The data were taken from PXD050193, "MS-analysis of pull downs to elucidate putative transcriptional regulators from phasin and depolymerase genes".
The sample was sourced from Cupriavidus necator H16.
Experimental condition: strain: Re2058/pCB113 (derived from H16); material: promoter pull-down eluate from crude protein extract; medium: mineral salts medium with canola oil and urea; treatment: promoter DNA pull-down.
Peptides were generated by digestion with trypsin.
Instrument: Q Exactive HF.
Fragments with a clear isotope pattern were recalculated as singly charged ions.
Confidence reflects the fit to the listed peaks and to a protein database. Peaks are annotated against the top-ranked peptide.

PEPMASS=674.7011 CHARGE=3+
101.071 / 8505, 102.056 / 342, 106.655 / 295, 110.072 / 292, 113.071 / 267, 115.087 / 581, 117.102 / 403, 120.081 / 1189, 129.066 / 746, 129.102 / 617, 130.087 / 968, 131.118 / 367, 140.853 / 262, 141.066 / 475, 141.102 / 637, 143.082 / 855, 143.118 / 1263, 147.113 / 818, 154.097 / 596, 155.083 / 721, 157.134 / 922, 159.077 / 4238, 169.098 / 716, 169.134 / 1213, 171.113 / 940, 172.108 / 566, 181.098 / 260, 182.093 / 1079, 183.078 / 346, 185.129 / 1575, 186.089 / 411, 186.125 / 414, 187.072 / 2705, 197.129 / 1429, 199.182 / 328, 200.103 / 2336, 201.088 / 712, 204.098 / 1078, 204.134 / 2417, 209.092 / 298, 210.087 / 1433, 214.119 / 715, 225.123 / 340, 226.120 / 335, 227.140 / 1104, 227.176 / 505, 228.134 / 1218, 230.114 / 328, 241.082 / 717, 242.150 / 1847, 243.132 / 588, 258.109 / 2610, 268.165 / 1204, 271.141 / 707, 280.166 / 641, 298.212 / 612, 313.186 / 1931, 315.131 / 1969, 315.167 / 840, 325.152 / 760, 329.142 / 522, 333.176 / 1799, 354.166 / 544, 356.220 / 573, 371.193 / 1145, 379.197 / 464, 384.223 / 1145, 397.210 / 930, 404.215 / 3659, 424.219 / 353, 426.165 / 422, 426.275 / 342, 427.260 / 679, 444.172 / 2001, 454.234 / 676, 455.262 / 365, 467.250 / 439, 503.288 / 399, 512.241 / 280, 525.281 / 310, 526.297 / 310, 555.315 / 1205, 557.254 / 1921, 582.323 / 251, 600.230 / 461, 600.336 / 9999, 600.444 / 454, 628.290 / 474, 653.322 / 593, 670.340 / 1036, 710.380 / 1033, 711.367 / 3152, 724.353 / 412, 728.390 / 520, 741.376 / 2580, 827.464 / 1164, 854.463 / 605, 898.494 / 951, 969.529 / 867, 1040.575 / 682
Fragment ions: y1 = 147.113 | y2 = 333.176 | y3 = 404.215 | y4 = 503.288 | y5 = 600.336 | y6 = 728.390 | y7 = 827.464 | y8 = 898.494 | y9 = 969.529 | y10 = 1040.575 | b2 = 187.072 | b3 = 315.131 | b4 = 444.172 | b5 = 557.254 | b6 = 670.340 | b7 = 741.376 | b8 = 854.463 | y1-H2O = 129.102 | y1-NH3 = 130.087 | y2-H2O = 315.167 | y5-H2O = 582.323 | y6-H2O = 710.380 | y6-NH3 = 711.367 | b4-H2O = 426.165 | b6-NH3 = 653.322 | b7-NH3 = 724.353 | a2 = 159.077 | int AA-CO = 115.087 | int AA = 143.082 | int AV-CO = 143.118 | int LA-CO = 157.134 | int PV-CO = 169.134 | int AV = 171.113 | int AQ-CO = 172.108 | int LA = 185.129 | int PV = 197.129 | int LL-CO = 199.182 | int AQ = 200.103 | int AAA = 214.119 | int QP = 226.120 | int LL = 227.176 | int VQ = 228.134 | int QE-CO = 230.114 | int IQ = 242.150 | int QE = 258.109 | int PVA = 268.165 | int QAA = 271.141 | int LLA = 298.212 | int AIQ = 313.186 | int ELL = 356.220 | int QEL = 371.193 | int AIQA = 384.223 | int LAIQ = 426.275 | int PVAE[Carbamidomethyl] = 454.234 | imm(Q) = 101.071 | imm(E) = 102.056
Plausible peptides:
* DAQELLAIQAAAVQPVAE[Carbamidomethyl]K	0.70
Observed mass: 2021.081 Da